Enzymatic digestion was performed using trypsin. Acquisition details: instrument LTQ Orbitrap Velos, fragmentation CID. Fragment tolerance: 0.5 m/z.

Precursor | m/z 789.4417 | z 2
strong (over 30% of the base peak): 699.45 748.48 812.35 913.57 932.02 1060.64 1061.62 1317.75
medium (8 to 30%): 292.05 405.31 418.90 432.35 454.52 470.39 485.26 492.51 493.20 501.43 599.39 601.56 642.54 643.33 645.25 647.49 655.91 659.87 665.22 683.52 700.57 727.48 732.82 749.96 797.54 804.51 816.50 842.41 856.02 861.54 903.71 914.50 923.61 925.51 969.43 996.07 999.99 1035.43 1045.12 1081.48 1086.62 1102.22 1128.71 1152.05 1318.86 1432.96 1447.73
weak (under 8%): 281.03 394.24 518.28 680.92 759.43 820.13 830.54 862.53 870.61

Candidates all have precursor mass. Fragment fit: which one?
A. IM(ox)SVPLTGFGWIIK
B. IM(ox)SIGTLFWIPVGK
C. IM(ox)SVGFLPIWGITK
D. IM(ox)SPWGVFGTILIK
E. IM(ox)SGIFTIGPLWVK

E. For the b and y ions, the match counts are 6 for A, 6 for B, 4 for C, 4 for D and 12 for E.

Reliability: 0.99
Explained peaks: y3 at 432.35, y5 at 642.54, y6 at 699.45, y7 at 812.35, y8 at 913.57, y9 at 1060.64, y12 at 1317.75, b4 at 405.31, b5 at 518.28, b6 at 665.22, b7-H2O at 748.48, b8-H2O at 861.54, b11-H2O at 1128.71, y6 M+1 at 700.57, y8 M+1 at 914.50, y9 M+1 at 1061.62, y12 M+1 at 1318.86